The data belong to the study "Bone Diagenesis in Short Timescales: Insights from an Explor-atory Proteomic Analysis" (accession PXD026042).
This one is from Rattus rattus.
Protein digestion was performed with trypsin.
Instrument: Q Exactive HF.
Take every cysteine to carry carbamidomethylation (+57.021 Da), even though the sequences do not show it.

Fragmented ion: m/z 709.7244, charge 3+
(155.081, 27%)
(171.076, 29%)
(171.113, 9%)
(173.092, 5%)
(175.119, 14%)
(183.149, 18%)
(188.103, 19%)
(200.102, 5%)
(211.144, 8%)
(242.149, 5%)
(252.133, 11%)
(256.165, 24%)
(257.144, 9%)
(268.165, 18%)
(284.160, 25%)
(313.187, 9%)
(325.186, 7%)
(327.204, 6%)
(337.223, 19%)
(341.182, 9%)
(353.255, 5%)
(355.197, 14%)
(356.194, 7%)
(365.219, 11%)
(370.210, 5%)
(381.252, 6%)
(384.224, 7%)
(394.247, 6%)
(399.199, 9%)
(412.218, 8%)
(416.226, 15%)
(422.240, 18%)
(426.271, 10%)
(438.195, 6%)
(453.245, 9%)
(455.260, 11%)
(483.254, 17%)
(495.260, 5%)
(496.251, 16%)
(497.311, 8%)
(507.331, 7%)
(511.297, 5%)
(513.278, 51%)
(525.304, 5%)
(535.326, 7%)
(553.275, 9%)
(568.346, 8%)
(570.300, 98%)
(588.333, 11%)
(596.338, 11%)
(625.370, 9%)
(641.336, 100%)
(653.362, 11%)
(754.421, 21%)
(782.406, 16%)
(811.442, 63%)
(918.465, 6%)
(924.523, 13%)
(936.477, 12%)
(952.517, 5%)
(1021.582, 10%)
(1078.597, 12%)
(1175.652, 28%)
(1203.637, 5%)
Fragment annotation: 175.119 is y1, 416.226 is y4, 513.278 is y5, 257.144 is y5++, 570.300 is y6, 641.336 is y7, 754.421 is y8, 811.442 is y9, 924.523 is y10, 1021.582 is y11, 511.297 is y11++, 1078.597 is y12, 1175.652 is y13, 588.333 is y13++, 171.113 is b2, 284.160 is b3, 341.182 is b4, 525.304 is b6, 653.362 is b8, 952.517 is b11, 1203.637 is b14, 399.199 is y4-NH3, 200.102 is y4-NH3++, 496.251 is y5-NH3, 553.275 is y6-NH3, 256.165 is a3, 313.187 is a4, 497.311 is a6, 625.370 is a8, 155.081 is int PG, 171.076 is int P(ox)G, 183.149 is int PL-CO, 211.144 is int PL, 242.149 is int GIA, 252.133 is int PGP, 268.165 is int GPL, 325.186 is int GPLG, 355.197 is int P(ox)GIA, 365.219 is int PGPL, 381.252 is int PLGI, 412.218 is int P(ox)GIAG, 422.240 is int PGPLG, 483.254 is int P(ox)GIAGA, 535.326 is int PGPLGI
Leading candidate: GLP(ox)GIAGALGEPGPLGIAGPP(ox)GAR
Posterior probability: 0.70
Also possible: none in contention